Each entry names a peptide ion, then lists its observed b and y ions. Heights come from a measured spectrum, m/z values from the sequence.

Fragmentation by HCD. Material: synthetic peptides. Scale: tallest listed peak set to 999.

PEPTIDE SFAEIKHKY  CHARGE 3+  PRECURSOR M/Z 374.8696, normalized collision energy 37
888.494 : 65 [y7]; 817.457 : 67 [y6]; 688.414 : 215 [y5]; 575.330 : 436 [y4];
447.235 : 942 [y3]; 444.751 : 153 [y7²⁺]; 344.711 : 127 [y5²⁺]; 310.176 : 790 [y2];
288.169 : 44 [y4²⁺]; 235.108 : 204 [b2]; 182.081 : 999 [y1]

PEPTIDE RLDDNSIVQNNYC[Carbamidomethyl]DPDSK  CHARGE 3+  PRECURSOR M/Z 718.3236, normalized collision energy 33
1339.558 : 43 [y11]; 1269.618 : 46 [b11]; 1240.490 : 59 [y10]; 1155.575 : 22 [b10];
1112.431 : 168 [y9]; 1041.532 : 128 [b9]; 998.388 : 104 [y8]; 913.474 : 432 [b8];
884.345 : 178 [y7]; 814.405 : 830 [b7]; 721.282 : 282 [y6]; 716.844 : 35 [b12²⁺];
701.321 : 941 [b6]; 614.289 : 194 [b5]; 578.291 : 19 [b10²⁺]; 561.251 : 177 [y5];
500.246 : 228 [b4]; 457.241 : 15 [b8²⁺]; 446.225 : 999 [y4]; 442.676 : 23 [y7²⁺];
385.219 : 85 [b3]; 351.164 : 57 [b6²⁺]; 349.172 : 84 [y3]; 270.192 : 23 [b2];
234.145 : 381 [y2]; 147.113 : 55 [y1]

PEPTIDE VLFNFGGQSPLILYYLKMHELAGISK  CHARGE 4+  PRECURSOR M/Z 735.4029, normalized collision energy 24
1273.694 : 11 [b12]; 1233.167 : 43 [y22²⁺]; 1160.610 : 158 [b11]; 1159.632 : 154 [y21²⁺];
1131.122 : 49 [y20²⁺]; 1102.611 : 26 [y19²⁺]; 1038.582 : 171 [y18²⁺]; 995.066 : 238 [y17²⁺];
985.514 : 12 [y9]; 950.473 : 27 [b9]; 946.539 : 30 [y16²⁺]; 909.484 : 255 [y24³⁺];
889.997 : 98 [y15²⁺]; 864.794 : 10 [b23³⁺]; 863.441 : 22 [b8]; 860.461 : 111 [y23³⁺];
854.473 : 25 [y8]; 833.455 : 190 [y14²⁺]; 822.447 : 267 [y22³⁺]; 784.413 : 8 [b20³⁺];
776.913 : 189 [y13²⁺]; 773.424 : 341 [y21³⁺]; 754.417 : 72 [y20³⁺]; 735.410 : 999 [y19³⁺];
695.382 : 83 [y12²⁺]; 692.724 : 61 [y18³⁺]; 678.361 : 75 [b6]; 663.713 : 136 [y17³⁺];
631.362 : 16 [y16³⁺]; 621.340 : 80 [b5]; 613.850 : 13 [y11²⁺]; 593.667 : 16 [y15³⁺];
588.372 : 10 [y6]; 557.308 : 15 [y10²⁺]; 555.973 : 23 [y14³⁺]; 518.278 : 17 [y13³⁺];
493.260 : 11 [y9²⁺]; 475.287 : 26 [y5]; 474.271 : 69 [b4]; 404.250 : 10 [y4];
360.228 : 76 [b3]; 234.145 : 10 [y2]; 213.160 : 315 [b2]; 147.113 : 11 [y1]

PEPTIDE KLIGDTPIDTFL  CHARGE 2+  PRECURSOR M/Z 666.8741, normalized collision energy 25
1201.646 : 196 [b11]; 1091.562 : 30 [y10]; 1054.578 : 999 [b10]; 978.478 : 30 [y9];
953.530 : 346 [b9]; 838.503 : 322 [b8]; 806.429 : 42 [y7]; 725.419 : 10 [b7];
705.382 : 136 [y6]; 628.366 : 216 [b6]; 601.327 : 145 [b11²⁺]; 527.793 : 604 [b10²⁺];
527.319 : 117 [b5]; 495.245 : 46 [y4]; 477.269 : 80 [b9²⁺]; 419.755 : 17 [b8²⁺];
412.292 : 11 [b4]; 380.218 : 61 [y3]; 363.213 : 33 [b7²⁺]; 355.270 : 107 [b3];
279.170 : 500 [y2]; 242.186 : 38 [b2]; 132.102 : 95 [y1]

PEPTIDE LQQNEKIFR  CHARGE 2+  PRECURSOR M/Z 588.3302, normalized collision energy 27
1062.569 : 35 [y8]; 1001.541 : 42 [b8]; 934.510 : 999 [y7]; 854.473 : 61 [b7];
806.452 : 370 [y6]; 741.389 : 24 [b6]; 692.409 : 123 [y5]; 613.294 : 67 [b5];
563.366 : 187 [y4]; 531.788 : 460 [y8²⁺]; 484.251 : 21 [b4]; 467.759 : 354 [y7²⁺];
435.271 : 145 [y3]; 403.730 : 9 [y6²⁺]; 370.208 : 95 [b3]; 322.187 : 178 [y2];
242.150 : 534 [b2]; 175.119 : 129 [y1]

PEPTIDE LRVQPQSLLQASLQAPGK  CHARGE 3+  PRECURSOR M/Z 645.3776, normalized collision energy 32
1035.631 : 374 [b9]; 1012.579 : 123 [y10]; 922.547 : 877 [b8]; 899.495 : 490 [y9];
809.463 : 401 [b7]; 771.436 : 822 [y8]; 722.431 : 64 [b6]; 700.399 : 519 [y7];
617.867 : 114 [b11²⁺]; 613.367 : 193 [y6]; 582.348 : 136 [b10²⁺]; 518.319 : 205 [b9²⁺];
500.283 : 222 [y5]; 497.319 : 113 [b4]; 461.777 : 316 [b8²⁺]; 405.235 : 153 [b7²⁺];
372.224 : 369 [y4]; 307.187 : 46 [y6²⁺]; 301.187 : 999 [y3]; 249.163 : 52 [b4²⁺];
204.134 : 118 [y2]; 147.113 : 254 [y1]

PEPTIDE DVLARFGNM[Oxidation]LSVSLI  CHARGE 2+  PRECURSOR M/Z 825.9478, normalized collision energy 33
1519.794 : 30 [b14]; 1406.710 : 234 [b13]; 1323.709 : 45 [y12]; 1319.678 : 324 [b12];
1220.609 : 331 [b11]; 1133.577 : 446 [b10]; 1020.493 : 613 [b9]; 873.458 : 272 [b8];
760.401 : 39 [b14²⁺]; 759.415 : 180 [b7]; 703.858 : 131 [b13²⁺]; 702.393 : 152 [b6];
660.342 : 34 [b12²⁺]; 610.808 : 455 [b11²⁺]; 567.292 : 185 [b10²⁺]; 555.325 : 400 [b5];
510.750 : 999 [b9²⁺]; 437.233 : 61 [b8²⁺]; 399.224 : 75 [b4]; 332.218 : 129 [y3];
328.187 : 272 [b3]; 245.186 : 425 [y2]; 215.103 : 569 [b2]; 132.102 : 121 [y1]

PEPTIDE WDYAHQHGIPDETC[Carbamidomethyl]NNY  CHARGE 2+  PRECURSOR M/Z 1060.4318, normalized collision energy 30
1824.740 : 21 [b15]; 1584.650 : 23 [y13]; 1550.666 : 32 [b13]; 1449.618 : 66 [b12];
1320.576 : 117 [b11]; 1108.496 : 999 [b9]; 1012.368 : 447 [y8]; 969.895 : 159 [b16²⁺];
938.390 : 181 [b7]; 912.873 : 88 [b15²⁺]; 909.879 : 20 [y15²⁺]; 855.852 : 41 [b14²⁺];
801.331 : 215 [b6]; 725.313 : 35 [b12²⁺]; 673.273 : 104 [b5]; 671.245 : 36 [y5];
660.791 : 33 [b11²⁺]; 570.198 : 72 [y4]; 554.752 : 35 [b9²⁺]; 465.177 : 51 [b3];
410.167 : 43 [y3]; 302.114 : 61 [b2]; 296.124 : 48 [y2]

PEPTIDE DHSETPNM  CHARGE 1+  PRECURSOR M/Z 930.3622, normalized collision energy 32
781.311 : 70 [b7]; 570.215 : 618 [b5]; 469.168 : 329 [b4]; 462.202 : 142 [y4];
361.154 : 410 [y3]; 340.125 : 311 [b3]; 253.093 : 999 [b2]

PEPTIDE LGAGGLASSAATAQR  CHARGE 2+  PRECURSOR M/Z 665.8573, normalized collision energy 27
1217.623 : 22 [y14]; 1160.602 : 18 [y13]; 1156.596 : 10 [b14]; 1089.565 : 126 [y12];
1032.543 : 125 [y11]; 1028.537 : 6 [b13]; 975.522 : 150 [y10]; 957.500 : 18 [b12];
862.438 : 999 [y9]; 856.452 : 23 [b11]; 791.401 : 875 [y8]; 785.415 : 24 [b10];
714.378 : 20 [b9]; 704.369 : 370 [y7]; 627.346 : 44 [b8]; 617.337 : 211 [y6];
609.315 : 129 [y14²⁺]; 580.805 : 81 [y13²⁺]; 546.299 : 202 [y5]; 545.286 : 39 [y12²⁺];
540.314 : 165 [b7]; 516.775 : 10 [y11²⁺]; 488.265 : 11 [y10²⁺]; 475.262 : 158 [y4];
469.277 : 259 [b6]; 431.723 : 9 [y9²⁺]; 396.204 : 3 [y8²⁺]; 374.215 : 101 [y3];
356.193 : 263 [b5]; 303.178 : 54 [y2]; 299.171 : 123 [b4]; 242.150 : 84 [b3];
175.119 : 53 [y1]; 171.113 : 123 [b2]